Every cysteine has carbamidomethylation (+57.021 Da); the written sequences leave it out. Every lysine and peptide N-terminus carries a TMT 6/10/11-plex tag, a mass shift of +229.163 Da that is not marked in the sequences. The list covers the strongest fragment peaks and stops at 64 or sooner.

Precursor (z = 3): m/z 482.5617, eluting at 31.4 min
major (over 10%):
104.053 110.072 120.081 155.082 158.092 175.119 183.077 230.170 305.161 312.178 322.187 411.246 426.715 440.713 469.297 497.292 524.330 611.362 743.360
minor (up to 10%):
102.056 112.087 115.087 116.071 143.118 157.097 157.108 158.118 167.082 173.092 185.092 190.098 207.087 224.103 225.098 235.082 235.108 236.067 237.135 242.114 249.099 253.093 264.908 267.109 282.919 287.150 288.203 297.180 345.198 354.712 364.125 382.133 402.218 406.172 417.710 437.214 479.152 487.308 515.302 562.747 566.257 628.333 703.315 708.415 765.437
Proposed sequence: N[-17.0265]GLMDHEDFR (0.70)
Measured neutral mass: 1444.663 Da
Assignments:
imm(E) 102.056
imm(M) 104.053
imm(H) 110.072
imm(R-17) 112.087
imm(F) 120.081
y1-18 157.108
y1-17 158.092
y1 175.119
internal-DH-28 225.098
whole tag 230.170
internal-HE-18 249.099
internal-DH 253.093
internal-HE 267.109
y2-17 305.161
y2 322.187
internal-DHE-18 364.125
internal-DHE 382.133
y3 437.214
b6(2+) 440.713
a3 469.297
b3 497.292
b8(2+) 562.747
y4 566.257
b4 628.333
y5 703.315
b5 743.360

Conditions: organism=Mus musculus. Recorded for this sample: strain: C57BL/6 background; material: tibialis anterior muscle; health: mixed: healthy and Duchenne muscular dystrophy models; time: 80 weeks of age; multiplexed genotypes: wild type, mdx, mdx52 (3 mice each); fraction: IEF fraction 23. Enzymatic digestion was performed using trypsin. Instrument: Q Exactive, HCD.